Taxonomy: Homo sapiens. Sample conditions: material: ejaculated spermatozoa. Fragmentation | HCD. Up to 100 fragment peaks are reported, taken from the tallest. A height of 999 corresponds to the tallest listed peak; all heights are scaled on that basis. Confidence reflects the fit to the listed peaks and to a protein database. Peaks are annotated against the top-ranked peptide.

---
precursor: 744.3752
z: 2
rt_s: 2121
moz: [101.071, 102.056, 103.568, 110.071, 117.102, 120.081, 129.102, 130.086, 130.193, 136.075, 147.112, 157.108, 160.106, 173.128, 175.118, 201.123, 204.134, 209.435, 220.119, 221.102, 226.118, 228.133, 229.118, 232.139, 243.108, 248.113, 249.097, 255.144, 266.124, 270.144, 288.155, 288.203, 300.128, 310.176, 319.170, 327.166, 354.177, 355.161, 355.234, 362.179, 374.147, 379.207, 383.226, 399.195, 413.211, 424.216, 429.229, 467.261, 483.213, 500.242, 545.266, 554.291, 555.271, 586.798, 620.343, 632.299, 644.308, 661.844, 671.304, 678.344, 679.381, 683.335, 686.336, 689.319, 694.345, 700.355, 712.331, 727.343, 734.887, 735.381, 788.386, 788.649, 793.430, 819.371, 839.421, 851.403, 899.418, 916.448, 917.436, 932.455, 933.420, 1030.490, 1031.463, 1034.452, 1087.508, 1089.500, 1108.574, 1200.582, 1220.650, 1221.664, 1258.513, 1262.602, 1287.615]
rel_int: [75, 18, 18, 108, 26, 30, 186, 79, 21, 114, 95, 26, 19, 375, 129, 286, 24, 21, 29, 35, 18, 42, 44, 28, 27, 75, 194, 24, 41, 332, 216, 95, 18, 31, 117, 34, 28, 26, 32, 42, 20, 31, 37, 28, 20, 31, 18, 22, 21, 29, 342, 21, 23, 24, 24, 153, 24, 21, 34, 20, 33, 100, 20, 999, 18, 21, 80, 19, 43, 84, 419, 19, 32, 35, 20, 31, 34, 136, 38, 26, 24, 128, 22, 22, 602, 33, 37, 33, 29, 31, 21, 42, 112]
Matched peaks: 175.118: y1 +R | 232.139: y2 +G | 319.170: y3 +S | 545.266: y5 +PE | 632.299: y6 +S | 689.319: y7 +G | 788.386: y8 +V | 916.448: y9 +Q | 1030.490: y10 +N | 1087.508: y11 +G | 1200.582: y12 +I | 1287.615: y13 +S | 644.308: y13++ | 201.123: b2 +SL | 288.155: b3 +S | 700.355: b7 | 157.108: y1-H2O | 671.304: y7-H2O | 899.418: y9-NH3 | 270.144: b3-H2O | 383.226: b4-H2O | 554.291: b6-H2O | 555.271: b6-NH3 | 683.335: b7-NH3 | 839.421: b9-NH3 | 173.128: a2 | 228.133: int QV | 243.108: int NQ | 300.128: int GNQ | 399.195: int GNQV | 413.211: int IGNQ | 101.071: Imm-Q | 102.056: Imm-E
Proposed peptide: SLSIGNQVGSPESGR, 99%
Mass error: -1.2 ppm | Measured neutral mass: 1486.736 Da | Order not shown by the fragments: S1-L2, P11-E12